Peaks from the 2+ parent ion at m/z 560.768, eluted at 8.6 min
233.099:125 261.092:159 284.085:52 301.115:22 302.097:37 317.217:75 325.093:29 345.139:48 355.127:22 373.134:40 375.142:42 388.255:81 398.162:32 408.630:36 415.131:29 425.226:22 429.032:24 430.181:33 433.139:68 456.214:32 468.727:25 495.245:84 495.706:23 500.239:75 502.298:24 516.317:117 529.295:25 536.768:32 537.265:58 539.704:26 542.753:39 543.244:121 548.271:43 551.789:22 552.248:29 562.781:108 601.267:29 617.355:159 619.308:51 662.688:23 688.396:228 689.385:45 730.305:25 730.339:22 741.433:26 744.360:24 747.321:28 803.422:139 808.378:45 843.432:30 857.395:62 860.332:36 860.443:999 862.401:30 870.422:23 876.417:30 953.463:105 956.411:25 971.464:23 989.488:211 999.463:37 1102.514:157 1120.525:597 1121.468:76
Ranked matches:
1) MEGDATQAGIK: very strong, 99%
Chemical formula: C45H77N13O18S | Explained intensity: 62% | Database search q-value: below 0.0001 | Source protein: Type III restriction protein res subunit (Amuc_1522, B2ULF6) | Observed mass: 1119.521 Da | Residues whose order the peaks leave open: G9-K11
Peak assignments:
233.099 125 n/a
261.092 159 b2
284.085 52 internal EGD-H2O
301.115 22 n/a
302.097 37 internal EGD
317.217 75 y3
325.093 29 n/a
345.139 48 internal GDAT
355.127 22 n/a
373.134 40 internal EGDA
375.142 42 n/a
388.255 81 y4
398.162 32 n/a
408.630 36 n/a
415.131 29 b4-H2O
425.226 22 n/a
429.032 24 n/a
430.181 33 n/a
433.139 68 b4
456.214 32 n/a
468.727 25 n/a
495.245 84 y10(2+)
495.706 23 n/a
500.239 75 n/a
502.298 24 n/a
516.317 117 y5
529.295 25 n/a
536.768 32 n/a
537.265 58 n/a
539.704 26 n/a
542.753 39 n/a
543.244 121 n/a
548.271 43 n/a
551.789 22 n/a
552.248 29 precursor-NH3(2+)
562.781 108 n/a
601.267 29 n/a
617.355 159 y6
619.308 51 n/a
662.688 23 n/a
688.396 228 y7
689.385 45 n/a
730.305 25 n/a
730.339 22 n/a
741.433 26 n/a
744.360 24 n/a
747.321 28 n/a
803.422 139 y8
808.378 45 n/a
843.432 30 n/a
857.395 62 n/a
860.332 36 n/a
860.443 999 y9
862.401 30 n/a
870.422 23 n/a
876.417 30 n/a
953.463 105 n/a
956.411 25 b10-H2O
971.464 23 n/a
989.488 211 y10
999.463 37 n/a
1102.514 157 n/a
1120.525 597 precursor
1121.468 76 n/a

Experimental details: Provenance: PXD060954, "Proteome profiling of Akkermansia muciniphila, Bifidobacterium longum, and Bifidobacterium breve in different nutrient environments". This one is from Akkermansia muciniphila ATCC BAA-835. Conditions of this sample: strain: ATCC BAA-835; treatment: monoculture; medium: BHI base medium; material: cell pellet; time: 24 h. Proteins were digested with trypsin. MS/MS acquired on timsTOF Pro.